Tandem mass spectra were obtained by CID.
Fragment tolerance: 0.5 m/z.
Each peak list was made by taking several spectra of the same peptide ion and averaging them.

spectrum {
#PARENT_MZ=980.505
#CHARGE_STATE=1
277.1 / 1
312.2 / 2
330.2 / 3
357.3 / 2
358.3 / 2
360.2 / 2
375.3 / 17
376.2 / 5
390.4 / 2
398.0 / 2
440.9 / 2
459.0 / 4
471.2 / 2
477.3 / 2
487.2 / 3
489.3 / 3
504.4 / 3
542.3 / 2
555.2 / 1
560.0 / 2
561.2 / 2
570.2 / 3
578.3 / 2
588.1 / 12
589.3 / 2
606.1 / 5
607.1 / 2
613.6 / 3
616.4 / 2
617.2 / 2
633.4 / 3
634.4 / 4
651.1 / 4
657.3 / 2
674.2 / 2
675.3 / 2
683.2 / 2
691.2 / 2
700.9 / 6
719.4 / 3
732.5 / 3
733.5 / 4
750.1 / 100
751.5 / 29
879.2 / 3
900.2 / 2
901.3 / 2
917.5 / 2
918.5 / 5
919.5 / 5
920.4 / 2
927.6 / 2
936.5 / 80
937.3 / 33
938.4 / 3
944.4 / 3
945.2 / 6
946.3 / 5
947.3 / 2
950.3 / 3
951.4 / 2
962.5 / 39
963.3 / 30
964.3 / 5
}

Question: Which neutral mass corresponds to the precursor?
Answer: Subtract 1.00728 from the m/z and multiply the result by 1: 979.498 Da.

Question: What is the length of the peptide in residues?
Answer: The peptide is 8 residues long.

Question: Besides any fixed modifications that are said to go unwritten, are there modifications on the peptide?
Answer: No.

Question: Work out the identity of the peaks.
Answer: {"y3": 375.3, "y3 iso1": 376.2, "b5-H2O": 588.1, "y6": 750.1, "precursor-H2O": 962.5}

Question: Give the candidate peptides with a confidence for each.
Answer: {"TEVFEISR": "almost certain"}

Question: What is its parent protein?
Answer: Platelet-derived growth factor subunit B (PDGFB, P01127), residues 101 to 108.

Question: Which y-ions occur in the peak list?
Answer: y3 and y6.

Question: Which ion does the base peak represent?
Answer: m/z 750.1 is identified as y6, representing the last 6 residues (VFEISR), charge 1+.